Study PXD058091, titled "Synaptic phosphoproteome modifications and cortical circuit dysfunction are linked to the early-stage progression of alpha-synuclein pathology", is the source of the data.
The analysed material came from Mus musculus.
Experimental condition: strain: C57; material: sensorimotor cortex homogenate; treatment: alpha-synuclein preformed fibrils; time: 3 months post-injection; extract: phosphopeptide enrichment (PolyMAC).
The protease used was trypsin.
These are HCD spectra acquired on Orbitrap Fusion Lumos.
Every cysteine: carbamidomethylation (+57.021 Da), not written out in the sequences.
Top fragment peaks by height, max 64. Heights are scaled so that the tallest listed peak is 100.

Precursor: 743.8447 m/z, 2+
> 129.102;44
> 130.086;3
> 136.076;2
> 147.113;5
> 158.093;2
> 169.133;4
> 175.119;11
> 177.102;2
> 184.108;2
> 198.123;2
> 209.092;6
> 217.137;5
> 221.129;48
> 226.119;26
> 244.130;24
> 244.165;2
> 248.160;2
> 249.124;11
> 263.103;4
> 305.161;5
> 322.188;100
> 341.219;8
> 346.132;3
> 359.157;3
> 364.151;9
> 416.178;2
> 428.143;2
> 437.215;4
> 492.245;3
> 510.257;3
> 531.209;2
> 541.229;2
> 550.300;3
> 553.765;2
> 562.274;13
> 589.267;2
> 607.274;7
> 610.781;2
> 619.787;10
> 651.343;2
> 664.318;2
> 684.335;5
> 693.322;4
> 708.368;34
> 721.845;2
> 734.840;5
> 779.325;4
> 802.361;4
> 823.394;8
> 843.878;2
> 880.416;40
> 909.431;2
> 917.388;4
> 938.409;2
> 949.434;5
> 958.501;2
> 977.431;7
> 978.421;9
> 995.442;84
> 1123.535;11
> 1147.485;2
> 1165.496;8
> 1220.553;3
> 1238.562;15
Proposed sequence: TFDKN(+0.98)GDGTIDFR
ID confidence: 99%
Elemental formula: C64H95N17O24; Mass error: +0.8 ppm; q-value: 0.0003; Measured neutral mass: 1485.675 Da; Residues whose order the peaks leave open: none
Assigned peaks:
> 129.102;44 (unassigned)
> 130.086;3 (unassigned)
> 136.076;2 (unassigned)
> 147.113;5 (unassigned)
> 158.093;2 (y1-NH3)
> 169.133;4 (unassigned)
> 175.119;11 (y1)
> 177.102;2 (unassigned)
> 184.108;2 (unassigned)
> 198.123;2 (unassigned)
> 209.092;6 (unassigned)
> 217.137;5 (unassigned)
> 221.129;48 (a2)
> 226.119;26 (unassigned)
> 244.130;24 (int. DK)
> 244.165;2 (unassigned)
> 248.160;2 (unassigned)
> 249.124;11 (b2)
> 263.103;4 (int. FD)
> 305.161;5 (y2-NH3)
> 322.188;100 (y2)
> 341.219;8 (unassigned)
> 346.132;3 (unassigned)
> 359.157;3 (int. DKN(+0.98))
> 364.151;9 (b3)
> 416.178;2 (int. DKN(+0.98)G)
> 428.143;2 (unassigned)
> 437.215;4 (y3)
> 492.245;3 (b4)
> 510.257;3 (unassigned)
> 531.209;2 (unassigned)
> 541.229;2 (unassigned)
> 550.300;3 (y4)
> 553.765;2 (y10-NH3²⁺)
> 562.274;13 (y10²⁺)
> 589.267;2 (b5-H2O)
> 607.274;7 (b5)
> 610.781;2 (y11-H2O²⁺)
> 619.787;10 (y11²⁺)
> 651.343;2 (y5)
> 664.318;2 (unassigned)
> 684.335;5 (unassigned)
> 693.322;4 (y12²⁺)
> 708.368;34 (y6)
> 721.845;2 (unassigned)
> 734.840;5 (prec-H2O²⁺)
> 779.325;4 (b7)
> 802.361;4 (unassigned)
> 823.394;8 (y7)
> 843.878;2 (unassigned)
> 880.416;40 (y8)
> 909.431;2 (unassigned)
> 917.388;4 (unassigned)
> 938.409;2 (unassigned)
> 949.434;5 (unassigned)
> 958.501;2 (unassigned)
> 977.431;7 (y9-H2O)
> 978.421;9 (y9-NH3)
> 995.442;84 (y9)
> 1123.535;11 (y10)
> 1147.485;2 (b11-H2O)
> 1165.496;8 (b11)
> 1220.553;3 (y11-H2O)
> 1238.562;15 (y11)